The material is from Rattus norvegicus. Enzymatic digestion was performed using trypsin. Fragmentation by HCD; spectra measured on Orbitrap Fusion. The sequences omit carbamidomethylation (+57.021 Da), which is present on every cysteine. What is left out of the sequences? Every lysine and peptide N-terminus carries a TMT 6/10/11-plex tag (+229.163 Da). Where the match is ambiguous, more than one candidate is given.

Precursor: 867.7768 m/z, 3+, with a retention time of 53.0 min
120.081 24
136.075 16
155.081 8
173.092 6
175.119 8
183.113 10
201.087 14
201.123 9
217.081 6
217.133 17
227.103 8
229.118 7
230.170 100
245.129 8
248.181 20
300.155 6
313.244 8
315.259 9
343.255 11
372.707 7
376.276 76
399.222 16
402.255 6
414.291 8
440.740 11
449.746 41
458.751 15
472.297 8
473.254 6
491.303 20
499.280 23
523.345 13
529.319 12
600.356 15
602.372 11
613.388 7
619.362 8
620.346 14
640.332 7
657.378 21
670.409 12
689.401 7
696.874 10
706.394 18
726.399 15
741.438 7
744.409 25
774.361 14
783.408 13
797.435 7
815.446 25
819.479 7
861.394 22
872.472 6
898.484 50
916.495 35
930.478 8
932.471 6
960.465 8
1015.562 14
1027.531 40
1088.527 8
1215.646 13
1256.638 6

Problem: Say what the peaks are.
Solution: y1 +K (376.276); y2 +D (491.303); y3 +E (620.346); y4 +Y (783.408); y5 +F (930.478); y6 +P (1027.531); b1 +L (343.255); b2 +E (472.297); b3 +G (529.319); b4 +A (600.356); b5 +G (657.378); b6 +S (744.409); b7 +A (815.446); b8 +T (916.495); b9 +V (1015.562); b11 +AE (1215.646); b6-18 (726.399); b7-18 (797.435); b8-18 (898.484); a1 (315.259); AT-18 internal (155.081); AT internal (173.092); TV-18 internal (183.113); AE internal (201.087); TV internal (201.123); PF-28 internal (217.133); EV internal (229.118); PF internal (245.129); VAE internal (300.155); VAEV internal (399.222); imm F (120.081); imm Y (136.075); whole tag (230.170)

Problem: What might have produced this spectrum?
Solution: LEGAGSATVAEVEMPFYEDK (confidence 99%)

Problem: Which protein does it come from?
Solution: Microtubule-associated protein 2 (Map2, P15146), residues 547 to 566.

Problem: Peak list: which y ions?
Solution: y1, y2, y3, y4, y5 and y6.

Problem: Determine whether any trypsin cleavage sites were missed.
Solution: Missed cleavages: none.

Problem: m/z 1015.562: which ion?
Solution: That's b9 at m/z 1015.562, in other words the first 9 residues (LEGAGSATV), charge 1+.